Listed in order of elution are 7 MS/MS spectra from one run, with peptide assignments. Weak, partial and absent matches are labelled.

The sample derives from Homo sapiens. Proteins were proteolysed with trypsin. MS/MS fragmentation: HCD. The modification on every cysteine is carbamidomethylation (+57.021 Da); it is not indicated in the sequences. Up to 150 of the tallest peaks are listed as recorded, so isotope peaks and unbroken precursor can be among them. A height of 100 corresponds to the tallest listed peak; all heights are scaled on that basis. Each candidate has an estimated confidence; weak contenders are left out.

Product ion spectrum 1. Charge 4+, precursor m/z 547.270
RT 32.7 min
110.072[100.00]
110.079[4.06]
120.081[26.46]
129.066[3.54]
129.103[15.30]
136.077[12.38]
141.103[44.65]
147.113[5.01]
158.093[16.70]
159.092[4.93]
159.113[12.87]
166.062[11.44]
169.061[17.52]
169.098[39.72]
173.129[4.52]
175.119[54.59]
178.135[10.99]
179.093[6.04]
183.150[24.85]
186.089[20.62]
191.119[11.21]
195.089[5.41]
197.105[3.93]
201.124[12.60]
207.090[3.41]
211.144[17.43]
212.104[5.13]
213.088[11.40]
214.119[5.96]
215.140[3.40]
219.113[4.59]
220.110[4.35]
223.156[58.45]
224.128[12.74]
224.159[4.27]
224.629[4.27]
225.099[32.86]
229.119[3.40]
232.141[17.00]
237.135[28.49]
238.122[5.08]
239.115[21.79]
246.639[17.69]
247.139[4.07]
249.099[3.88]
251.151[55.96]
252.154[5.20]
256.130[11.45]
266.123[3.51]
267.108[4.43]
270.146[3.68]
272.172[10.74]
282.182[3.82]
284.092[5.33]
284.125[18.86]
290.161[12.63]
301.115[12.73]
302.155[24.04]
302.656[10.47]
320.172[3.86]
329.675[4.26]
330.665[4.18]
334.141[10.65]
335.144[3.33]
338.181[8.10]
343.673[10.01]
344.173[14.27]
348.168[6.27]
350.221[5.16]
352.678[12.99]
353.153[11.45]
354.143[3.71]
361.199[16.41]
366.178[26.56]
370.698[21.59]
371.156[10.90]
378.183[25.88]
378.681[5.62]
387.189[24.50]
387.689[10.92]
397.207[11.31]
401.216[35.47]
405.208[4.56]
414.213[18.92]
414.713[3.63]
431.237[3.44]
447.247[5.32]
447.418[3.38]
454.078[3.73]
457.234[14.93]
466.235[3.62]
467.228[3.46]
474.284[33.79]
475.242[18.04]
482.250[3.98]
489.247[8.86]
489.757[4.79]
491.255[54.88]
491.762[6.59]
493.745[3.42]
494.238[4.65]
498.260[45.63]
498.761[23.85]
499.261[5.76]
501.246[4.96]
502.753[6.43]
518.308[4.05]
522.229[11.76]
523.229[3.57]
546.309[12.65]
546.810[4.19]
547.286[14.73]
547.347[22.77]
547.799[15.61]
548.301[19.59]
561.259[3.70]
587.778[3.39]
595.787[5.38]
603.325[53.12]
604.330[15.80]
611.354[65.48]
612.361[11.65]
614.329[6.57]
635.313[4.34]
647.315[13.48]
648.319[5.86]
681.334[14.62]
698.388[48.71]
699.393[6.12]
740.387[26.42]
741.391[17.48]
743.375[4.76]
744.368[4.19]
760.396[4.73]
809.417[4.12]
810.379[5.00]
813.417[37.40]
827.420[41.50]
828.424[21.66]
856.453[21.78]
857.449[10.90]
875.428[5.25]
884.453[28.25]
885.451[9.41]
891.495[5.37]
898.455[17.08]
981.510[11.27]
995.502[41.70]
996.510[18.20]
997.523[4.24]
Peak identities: 175.119 is y1 | 361.199 is y2 | 474.284 is y3 | 603.325 is y4 | 740.387 is y5 | 370.698 is y5²⁺ | 827.420 is y6 | 414.213 is y6²⁺ | 898.455 is y7 | 995.502 is y8 | 498.260 is y8²⁺ | 251.151 is b2 | 338.181 is b3 | 475.242 is b4 | 238.122 is b4²⁺ | 302.155 is b5²⁺ | 352.678 is b6²⁺ | 502.753 is b9²⁺ | 595.787 is b11²⁺ | 158.093 is y1-NH3 | 344.173 is y2-NH3 | 809.417 is y6-H2O | 405.208 is y6-H2O²⁺ | 489.247 is y8-H2O²⁺ | 320.172 is b3-H2O | 457.234 is b4-H2O | 229.119 is b4-H2O²⁺ | 343.673 is b6-H2O²⁺ | 387.189 is b7-H2O²⁺ | 493.745 is b9-H2O²⁺ | 494.238 is b9-NH3²⁺ | 223.156 is a2 | 447.247 is a4 | 141.103 is int. PA-CO | 169.098 is int. PA | 173.129 is int. IS-CO | 186.089 is int. NA | 197.105 is int. SH-CO | 201.124 is int. IS | 207.090 is int. SH-H2O | 213.088 is int. DP | 214.119 is int. VN | 225.099 is int. SH | 239.115 is int. HE-CO | 249.099 is int. HE-H2O | 256.130 is int. PAS | 266.123 is int. HQ | 267.108 is int. HE | 284.125 is int. ADP | 301.115 is int. NAD | 354.143 is int. SHE | 371.156 is int. DPAS | 467.228 is int. SHEI | 522.229 is int. PASHE | 635.313 is int. PASHEI | 110.072 is imm. H | 159.092 is imm. W | 224.159 is a2+i | 252.154 is b2+i | 302.656 is b5²⁺+i | 387.689 is b7-H2O²⁺+i | 414.713 is y6²⁺+i | 498.761 is y8²⁺+i | 499.261 is y8²⁺+2i | 523.229 is int. PASHE+i | 604.330 is y4+i | 741.391 is y5+i | 828.424 is y6+i | 996.510 is y8+i
What it could be:
* HISHQTSVNADPASHEIWR at M+1, 90%

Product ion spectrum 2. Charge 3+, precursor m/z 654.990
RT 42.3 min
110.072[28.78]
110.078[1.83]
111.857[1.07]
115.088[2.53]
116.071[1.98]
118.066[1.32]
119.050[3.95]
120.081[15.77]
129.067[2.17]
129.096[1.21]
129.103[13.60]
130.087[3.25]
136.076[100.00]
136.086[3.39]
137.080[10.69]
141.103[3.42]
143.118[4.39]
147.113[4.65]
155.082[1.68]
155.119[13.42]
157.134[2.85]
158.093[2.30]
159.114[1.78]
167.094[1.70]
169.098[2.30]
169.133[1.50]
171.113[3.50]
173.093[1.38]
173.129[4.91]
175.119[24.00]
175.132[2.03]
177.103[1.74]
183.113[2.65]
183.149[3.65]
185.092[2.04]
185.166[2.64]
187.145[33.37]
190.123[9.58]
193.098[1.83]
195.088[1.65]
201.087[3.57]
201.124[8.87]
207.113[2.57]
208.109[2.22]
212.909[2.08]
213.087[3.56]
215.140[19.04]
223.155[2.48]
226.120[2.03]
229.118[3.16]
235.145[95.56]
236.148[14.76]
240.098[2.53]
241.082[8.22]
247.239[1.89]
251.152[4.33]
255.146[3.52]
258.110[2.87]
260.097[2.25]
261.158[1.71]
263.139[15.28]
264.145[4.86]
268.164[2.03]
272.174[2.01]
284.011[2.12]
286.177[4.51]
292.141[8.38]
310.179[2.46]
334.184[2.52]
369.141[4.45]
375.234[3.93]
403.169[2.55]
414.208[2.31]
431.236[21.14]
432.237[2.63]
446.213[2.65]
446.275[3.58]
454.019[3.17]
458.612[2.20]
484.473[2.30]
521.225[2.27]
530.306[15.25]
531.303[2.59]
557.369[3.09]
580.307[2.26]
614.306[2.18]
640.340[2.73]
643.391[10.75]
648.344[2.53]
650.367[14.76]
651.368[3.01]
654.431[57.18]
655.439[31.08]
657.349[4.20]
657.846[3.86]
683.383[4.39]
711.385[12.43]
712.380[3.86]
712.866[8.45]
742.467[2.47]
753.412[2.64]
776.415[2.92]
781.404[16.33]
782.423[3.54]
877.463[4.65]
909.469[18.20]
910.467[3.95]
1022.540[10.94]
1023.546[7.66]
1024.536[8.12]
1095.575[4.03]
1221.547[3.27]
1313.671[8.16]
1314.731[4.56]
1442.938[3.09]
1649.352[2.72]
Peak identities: 175.119 is y1 | 375.234 is y3 | 446.275 is y4 | 650.367 is y6 | 781.404 is y7 | 909.469 is y8 | 1022.540 is y9 | 580.307 is y10²⁺ | 1313.671 is y12 | 657.349 is y12²⁺ | 263.139 is b2 | 521.225 is b4 | 158.093 is y1-NH3 | 648.344 is y12-H2O²⁺ | 712.866 is y13-NH3²⁺ | 235.145 is a2 | 155.082 is int. PG | 167.094 is int. GH-CO | 173.129 is int. SI-CO | 183.113 is int. SI-H2O | 195.088 is int. GH | 201.124 is int. SI | 223.155 is int. HL-CO | 226.120 is int. QP | 229.118 is int. VE | 240.098 is int. EQ-H2O | 251.152 is int. HL | 258.110 is int. EQ | 292.141 is int. PGH | 110.072 is imm. H | 120.081 is imm. F | 136.076 is imm. Y | 137.080 is imm. Y+i | 236.148 is a2+i | 264.145 is b2+i | 651.368 is y6+i | 657.846 is y12²⁺+i | 910.467 is y8+i | 1023.546 is y9+i
What it could be:
* YVEEQPGHLQMGFASIR at M+1, 90%

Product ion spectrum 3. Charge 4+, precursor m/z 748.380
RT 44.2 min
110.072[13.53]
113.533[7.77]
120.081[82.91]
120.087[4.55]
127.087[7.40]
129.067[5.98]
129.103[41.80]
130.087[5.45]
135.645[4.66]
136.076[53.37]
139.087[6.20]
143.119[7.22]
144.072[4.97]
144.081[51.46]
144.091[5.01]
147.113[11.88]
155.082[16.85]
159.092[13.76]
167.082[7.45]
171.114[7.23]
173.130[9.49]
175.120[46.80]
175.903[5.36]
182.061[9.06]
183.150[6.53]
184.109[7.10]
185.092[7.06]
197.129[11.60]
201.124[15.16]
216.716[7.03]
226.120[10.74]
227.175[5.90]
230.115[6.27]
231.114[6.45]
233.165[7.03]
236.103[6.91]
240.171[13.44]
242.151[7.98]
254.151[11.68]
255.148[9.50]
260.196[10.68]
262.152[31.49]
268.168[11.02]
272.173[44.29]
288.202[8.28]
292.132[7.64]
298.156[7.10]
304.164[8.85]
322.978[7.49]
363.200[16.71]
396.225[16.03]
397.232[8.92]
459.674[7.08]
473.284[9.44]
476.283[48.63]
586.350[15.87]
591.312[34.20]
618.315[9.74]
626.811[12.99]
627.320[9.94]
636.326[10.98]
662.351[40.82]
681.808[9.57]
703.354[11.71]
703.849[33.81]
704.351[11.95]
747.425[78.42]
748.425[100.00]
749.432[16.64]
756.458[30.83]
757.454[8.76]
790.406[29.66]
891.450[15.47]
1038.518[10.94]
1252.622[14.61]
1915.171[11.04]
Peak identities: 175.120 is y1 | 262.152 is y2 | 363.200 is y3 | 476.283 is y4 | 591.312 is y5 | 662.351 is y6 | 790.406 is y7 | 891.450 is y8 | 1038.518 is y9 | 226.120 is b2 | 1252.622 is b12-NH3 | 626.811 is b12-NH3²⁺ | 703.354 is b14-H2O²⁺ | 703.849 is b14-NH3²⁺ | 127.087 is int. PG-CO | 143.119 is int. LG-CO | 155.082 is int. PG | 167.082 is int. SP-H2O | 171.114 is int. LG | 173.130 is int. IS-CO | 185.092 is int. SP | 201.124 is int. IS | 230.115 is int. TQ | 242.151 is int. QL | 268.168 is int. PGI | 396.225 is int. PQLG | 110.072 is imm. H | 120.081 is imm. F | 397.232 is int. PQLG+i | 704.351 is b14-NH3²⁺+i
What it could be:
* QPQLGHLEHAASPGIQ[Deamidated]ISSFTQADLTSR, 55%
* QPQ[Deamidated]LGHLEHAASPGIQISSFTQADLTSR, 25%
* QPQLGHLEHAASPGIQISSFTQADLTSR at M+1, 10%

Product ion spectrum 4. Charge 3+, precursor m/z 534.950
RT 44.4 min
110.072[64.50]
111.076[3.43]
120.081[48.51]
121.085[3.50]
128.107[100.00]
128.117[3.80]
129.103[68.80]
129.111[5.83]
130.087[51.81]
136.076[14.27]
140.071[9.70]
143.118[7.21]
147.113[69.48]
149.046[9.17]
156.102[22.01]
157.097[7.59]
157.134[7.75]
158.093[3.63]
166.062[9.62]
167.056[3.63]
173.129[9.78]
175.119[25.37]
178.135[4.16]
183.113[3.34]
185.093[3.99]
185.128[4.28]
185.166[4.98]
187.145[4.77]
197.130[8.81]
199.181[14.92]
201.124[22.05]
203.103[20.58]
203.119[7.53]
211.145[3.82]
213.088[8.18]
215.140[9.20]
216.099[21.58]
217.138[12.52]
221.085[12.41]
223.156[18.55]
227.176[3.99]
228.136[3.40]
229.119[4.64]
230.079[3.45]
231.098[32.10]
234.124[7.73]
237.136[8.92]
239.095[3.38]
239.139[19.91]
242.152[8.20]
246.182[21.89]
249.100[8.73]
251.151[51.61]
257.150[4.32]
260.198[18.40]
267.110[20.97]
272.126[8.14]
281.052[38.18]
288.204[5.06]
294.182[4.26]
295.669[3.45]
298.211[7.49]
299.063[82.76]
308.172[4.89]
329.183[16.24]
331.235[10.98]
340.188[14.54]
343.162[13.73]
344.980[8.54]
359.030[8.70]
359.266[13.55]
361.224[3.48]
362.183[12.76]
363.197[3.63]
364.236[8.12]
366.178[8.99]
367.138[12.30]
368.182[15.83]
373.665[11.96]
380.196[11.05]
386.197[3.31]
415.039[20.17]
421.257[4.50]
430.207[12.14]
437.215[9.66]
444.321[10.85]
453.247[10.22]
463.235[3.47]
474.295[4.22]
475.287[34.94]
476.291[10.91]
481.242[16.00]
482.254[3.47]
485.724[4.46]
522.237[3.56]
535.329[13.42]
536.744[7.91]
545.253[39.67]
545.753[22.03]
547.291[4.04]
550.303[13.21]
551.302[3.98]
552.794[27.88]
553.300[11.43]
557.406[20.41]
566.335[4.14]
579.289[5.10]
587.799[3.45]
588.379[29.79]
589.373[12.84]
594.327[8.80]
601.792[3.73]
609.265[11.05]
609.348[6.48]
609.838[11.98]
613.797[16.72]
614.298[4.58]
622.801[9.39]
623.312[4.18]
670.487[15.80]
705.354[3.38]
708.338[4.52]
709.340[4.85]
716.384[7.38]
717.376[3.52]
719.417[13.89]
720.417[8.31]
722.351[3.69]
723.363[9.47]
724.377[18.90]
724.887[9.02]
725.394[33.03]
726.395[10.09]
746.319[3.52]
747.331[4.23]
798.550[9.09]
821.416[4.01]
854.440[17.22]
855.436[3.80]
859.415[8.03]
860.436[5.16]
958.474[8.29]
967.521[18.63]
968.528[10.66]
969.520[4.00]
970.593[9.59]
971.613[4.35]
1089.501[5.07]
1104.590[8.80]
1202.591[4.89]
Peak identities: 147.113 is y1 | 246.182 is y2 | 359.266 is y3 | 474.295 is y4 | 725.394 is y6 | 854.440 is y7 | 967.521 is y8 | 1104.590 is y9 | 552.794 is y9²⁺ | 724.377 is y12²⁺ | 156.102 is b1 | 257.150 is b2 | 386.197 is b3 | 622.801 is b10²⁺ | 129.103 is y1-H2O | 130.087 is y1-NH3 | 239.139 is b2-H2O | 368.182 is b3-H2O | 613.797 is b10-H2O²⁺ | 128.107 is a1 | 343.162 is int. NDL | 362.183 is int. ELH-H2O | 364.236 is int. LHL | 367.138 is int. HND | 380.196 is int. ELH | 481.242 is int. TELH | 110.072 is imm. H | 111.076 is imm. H+i | 129.111 is a1+i | 553.300 is y9²⁺+i | 614.298 is b10-H2O²⁺+i | 726.395 is y6+i | 855.436 is y7+i | 968.528 is y8+i
What it could be:
* [Acetyl]-LTELHLEHNDLVK, 90%

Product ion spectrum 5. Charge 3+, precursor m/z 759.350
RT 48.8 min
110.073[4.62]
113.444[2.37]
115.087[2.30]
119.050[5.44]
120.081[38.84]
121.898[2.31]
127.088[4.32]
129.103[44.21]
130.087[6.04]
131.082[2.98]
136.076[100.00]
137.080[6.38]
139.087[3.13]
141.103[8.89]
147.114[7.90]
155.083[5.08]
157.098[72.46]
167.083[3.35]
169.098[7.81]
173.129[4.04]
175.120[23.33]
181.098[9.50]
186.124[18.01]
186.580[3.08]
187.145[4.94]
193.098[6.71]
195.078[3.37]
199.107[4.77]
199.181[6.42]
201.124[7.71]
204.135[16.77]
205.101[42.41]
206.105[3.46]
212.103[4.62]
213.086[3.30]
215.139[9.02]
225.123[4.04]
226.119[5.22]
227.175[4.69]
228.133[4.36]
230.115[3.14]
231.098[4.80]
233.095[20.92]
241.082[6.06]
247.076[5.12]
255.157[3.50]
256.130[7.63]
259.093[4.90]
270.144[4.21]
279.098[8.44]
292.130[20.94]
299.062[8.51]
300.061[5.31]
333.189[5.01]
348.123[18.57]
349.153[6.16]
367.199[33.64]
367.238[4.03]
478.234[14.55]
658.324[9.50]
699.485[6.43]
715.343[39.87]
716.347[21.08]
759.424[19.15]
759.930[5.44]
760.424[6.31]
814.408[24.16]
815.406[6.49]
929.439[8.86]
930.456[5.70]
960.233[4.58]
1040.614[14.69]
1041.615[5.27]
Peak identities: 147.114 is y1 | 204.135 is y2 | 367.199 is y3 | 658.324 is y5 | 715.343 is y6 | 814.408 is y7 | 929.439 is y8 | 233.095 is b2 | 348.123 is b3 | 129.103 is y1-H2O | 130.087 is y1-NH3 | 186.124 is y2-H2O | 478.234 is y4-NH3 | 205.101 is a2 | 157.098 is int. VG | 247.076 is int. MD | 279.098 is int. YD | 292.130 is int. YQ | 349.153 is int. GYQ | 120.081 is imm. F | 136.076 is imm. Y | 137.080 is imm. Y+i | 206.105 is a2+i | 716.347 is y6+i | 815.406 is y7+i
What it could be:
* TMDFGKFDQIYDVGYQYGK at M+1, 65%
* TMDFGKFDQ[Deamidated]IYDVGYQYGK, 20%

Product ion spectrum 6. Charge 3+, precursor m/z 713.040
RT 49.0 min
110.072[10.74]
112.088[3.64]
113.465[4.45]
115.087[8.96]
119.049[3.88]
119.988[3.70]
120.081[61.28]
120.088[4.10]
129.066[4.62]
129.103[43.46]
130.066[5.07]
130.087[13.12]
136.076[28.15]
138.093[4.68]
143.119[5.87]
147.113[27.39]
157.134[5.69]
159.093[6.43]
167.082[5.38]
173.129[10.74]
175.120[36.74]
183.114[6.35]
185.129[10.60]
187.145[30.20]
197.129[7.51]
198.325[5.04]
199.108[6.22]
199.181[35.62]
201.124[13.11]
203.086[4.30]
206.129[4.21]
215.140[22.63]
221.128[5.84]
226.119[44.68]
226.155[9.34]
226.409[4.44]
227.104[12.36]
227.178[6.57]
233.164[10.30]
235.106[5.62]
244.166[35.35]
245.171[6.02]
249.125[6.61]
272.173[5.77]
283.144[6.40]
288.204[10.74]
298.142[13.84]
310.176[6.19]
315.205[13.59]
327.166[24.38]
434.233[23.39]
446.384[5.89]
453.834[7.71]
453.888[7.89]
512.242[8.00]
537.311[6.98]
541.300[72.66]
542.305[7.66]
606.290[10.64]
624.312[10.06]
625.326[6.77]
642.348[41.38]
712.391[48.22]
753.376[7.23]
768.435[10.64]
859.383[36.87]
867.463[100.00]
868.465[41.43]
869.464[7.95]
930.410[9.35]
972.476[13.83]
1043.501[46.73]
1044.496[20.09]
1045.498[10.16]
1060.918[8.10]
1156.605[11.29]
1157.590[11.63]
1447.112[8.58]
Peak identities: 147.113 is y1 | 244.166 is y2 | 315.205 is y3 | 541.300 is y5 | 642.348 is y6 | 867.463 is y8 | 434.233 is y8²⁺ | 859.383 is b7 | 972.476 is b8 | 1043.501 is b9 | 129.103 is y1-H2O | 130.087 is y1-NH3 | 226.155 is y2-H2O | 625.326 is y6-NH3 | 753.376 is y7-NH3 | 215.140 is a2 | 157.134 is int. IA-CO | 185.129 is int. IA | 199.108 is int. TP | 199.181 is int. IL-CO | 226.119 is int. PQ | 227.104 is int. PE | 227.178 is int. IL | 298.142 is int. PEA | 327.166 is int. PQT | 110.072 is imm. H | 120.081 is imm. F | 245.171 is y2+i | 542.305 is y5+i | 868.465 is y8+i | 869.464 is y8+2i | 1044.496 is b9+i | 1045.498 is b9+2i
What it could be:
* LESHMFNIAILPQTPEAPK at M+1, 90%

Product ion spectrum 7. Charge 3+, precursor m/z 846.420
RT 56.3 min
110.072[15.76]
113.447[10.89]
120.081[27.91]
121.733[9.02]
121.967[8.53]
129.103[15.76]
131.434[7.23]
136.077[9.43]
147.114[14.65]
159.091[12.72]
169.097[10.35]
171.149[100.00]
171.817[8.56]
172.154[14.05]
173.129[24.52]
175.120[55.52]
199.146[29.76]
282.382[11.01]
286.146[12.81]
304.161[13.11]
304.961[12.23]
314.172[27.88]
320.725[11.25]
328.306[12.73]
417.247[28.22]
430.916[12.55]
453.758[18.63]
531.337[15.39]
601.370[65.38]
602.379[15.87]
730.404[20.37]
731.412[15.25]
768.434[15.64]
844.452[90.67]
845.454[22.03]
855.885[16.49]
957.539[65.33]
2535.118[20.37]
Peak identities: 175.120 is y1 | 304.161 is y2 | 417.247 is y3 | 601.370 is y5 | 730.404 is y6 | 844.452 is y7 | 957.539 is y8 | 199.146 is b2 | 314.172 is b3 | 171.149 is a2 | 110.072 is imm. H | 172.154 is a2+i | 602.379 is y5+i | 731.412 is y6+i | 845.454 is y7+i
What it could be:
* VVDASEDEHELN[Deamidated]QLLNEALLER, 60%
* VVDASEDEHELNQ[Deamidated]LLNEALLER, 25%
* another sequence or form, 15%